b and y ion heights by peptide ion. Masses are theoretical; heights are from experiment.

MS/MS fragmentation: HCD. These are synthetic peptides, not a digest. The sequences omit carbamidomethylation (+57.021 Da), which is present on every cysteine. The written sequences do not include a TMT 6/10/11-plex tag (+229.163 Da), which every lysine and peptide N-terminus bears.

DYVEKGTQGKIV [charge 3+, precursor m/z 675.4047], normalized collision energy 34
Peak: 345.1971 / 100 (b1)
Peak: 645.4497 / 53 (y4)
Peak: 508.2605 / 44 (b2)
Peak: 607.3289 / 44 (b3)
Peak: 644.9213 / 42 (y8++)
Peak: 840.5084 / 38 (y11++)
Peak: 736.3715 / 36 (b4)
Peak: 626.3529 / 26 (b7++)
Peak: 931.5774 / 26 (y7)
Peak: 547.3184 / 25 (b5++)
Peak: 690.3822 / 23 (b8++)
Peak: 575.8290 / 18 (b6++)
Peak: 709.4426 / 16 (y9++)
Peak: 773.5082 / 15 (y5)
Peak: 758.9768 / 14 (y10++)
Peak: 231.1703 / 12 (y2)
Peak: 874.5559 / 11 (y6)
Peak: 588.4282 / 8 (y3)
Peak: 718.8929 / 7 (b9++)
Peak: 1093.6294 / 6 (b5)
Peak: 897.5219 / 5 (b10++)
Peak: 1150.6509 / 5 (b6)
Peak: 1379.7571 / 4 (b8)

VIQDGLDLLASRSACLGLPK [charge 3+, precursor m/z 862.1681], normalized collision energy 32
Peak: 807.9818 / 100 (y13++)
Peak: 473.3285 / 97 (y2)
Peak: 950.5480 / 84 (y16++)
Peak: 685.4082 / 59 (b4)
Peak: 329.2386 / 54 (b1)
Peak: 970.5406 / 41 (b7)
Peak: 1056.5879 / 37 (b18++)
Peak: 1128.6328 / 37 (y19++)
Peak: 442.3227 / 31 (b2)
Peak: 643.4340 / 19 (y4)
Peak: 971.5351 / 19 (b16++)
Peak: 1000.0458 / 18 (b17++)
Peak: 1072.0908 / 17 (y18++)
Peak: 1008.0615 / 16 (y17++)
Peak: 376.2757 / 14 (y1)
Peak: 570.3813 / 13 (b3)
Peak: 755.9432 / 11 (b12++)
Peak: 865.4952 / 9 (y14++)
Peak: 855.5137 / 8 (b6)
Peak: 914.9930 / 8 (b15++)
Peak: 751.4398 / 7 (y12++)
Peak: 756.5181 / 7 (y5)
Peak: 1083.6248 / 7 (b8)
Peak: 586.4125 / 6 (y3)
Peak: 659.3792 / 6 (y10++)
Peak: 742.4297 / 6 (b5)
Peak: 1074.6179 / 6 (y8)
Peak: 834.9777 / 5 (b14++)
Peak: 1196.7089 / 5 (b9)
Peak: 694.8977 / 4 (y11++)
Peak: 916.5488 / 4 (y6)

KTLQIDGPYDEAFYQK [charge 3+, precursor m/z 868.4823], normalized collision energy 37
Peak: 579.3683 / 100 (b6++)
Peak: 465.3128 / 60 (b4++)
Peak: 376.2757 / 56 (y1)
Peak: 667.3976 / 46 (y3)
Peak: 795.4506 / 41 (b10++)
Peak: 504.3343 / 36 (y2)
Peak: 859.9719 / 35 (b11++)
Peak: 814.4661 / 33 (y4)
Peak: 607.8791 / 31 (b7++)
Peak: 885.5032 / 23 (y5)
Peak: 401.2836 / 22 (b3++)
Peak: 929.6184 / 21 (b4)
Peak: 1157.7294 / 20 (b6)
Peak: 521.8549 / 15 (b5++)
Peak: 1014.5458 / 15 (y6)
Peak: 895.4905 / 14 (b12++)
Peak: 1129.5728 / 13 (y7)
Peak: 344.7415 / 11 (b2++)
Peak: 587.4281 / 11 (b1)
Peak: 801.5599 / 9 (b3)
Peak: 1214.7509 / 9 (b7)
Peak: 1446.7102 / 9 (y10)
Peak: 656.4055 / 8 (b8++)
Peak: 737.9371 / 7 (b9++)
Peak: 1042.7025 / 7 (b5)
Peak: 688.4758 / 6 (b2)
Peak: 1292.6360 / 5 (y8)
Peak: 1561.7372 / 5 (y11)
Peak: 1389.6888 / 4 (y9)
Peak: 294.2177 / 3 (b1++)
Peak: 969.0247 / 3 (b13++)
Peak: 1589.8939 / 2 (b10)

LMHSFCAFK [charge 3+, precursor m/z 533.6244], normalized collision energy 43
Peak: 474.2948 / 100 (b2)
Peak: 343.2543 / 45 (b1)
Peak: 306.1805 / 42 (b3++)
Peak: 523.3442 / 40 (y2)
Peak: 376.2757 / 36 (y1)
Peak: 349.6965 / 34 (b4++)
Peak: 594.3813 / 29 (y3)
Peak: 611.3537 / 16 (b3)
Peak: 754.4119 / 16 (y4)
Peak: 698.3857 / 7 (b4)
Peak: 901.4803 / 5 (y5)
Peak: 423.2307 / 2 (b5++)
Peak: 988.5123 / 2 (y6)
Peak: 503.2460 / 1 (b6++)
Peak: 845.4541 / 1 (b5)

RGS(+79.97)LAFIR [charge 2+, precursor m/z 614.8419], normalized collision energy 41
Peak: 175.1190 / 100 (y1)
Peak: 386.2713 / 15 (b1)
Peak: 288.2030 / 12 (y2)
Peak: 619.3926 / 11 (y5)
Peak: 435.2714 / 10 (y3)
Peak: 397.7098 / 9 (b5++)
Peak: 506.3085 / 8 (y4)
Peak: 443.2928 / 3 (b2)
Peak: 471.2440 / 2 (b6++)

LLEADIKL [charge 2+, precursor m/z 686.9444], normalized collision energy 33
Peak: 771.4450 / 100 (b5)
Peak: 621.3971 / 92 (b7++)
Peak: 602.4438 / 83 (y3)
Peak: 343.2543 / 58 (b1)
Peak: 1030.6345 / 50 (y7)
Peak: 788.5079 / 42 (y5)
Peak: 917.5505 / 42 (y6)
Peak: 456.3383 / 33 (b2)
Peak: 489.3598 / 33 (y2)
Peak: 585.3809 / 33 (b3)
Peak: 884.5291 / 25 (b6)
Peak: 717.4708 / 17 (y4)
Peak: 656.4180 / 8 (b4)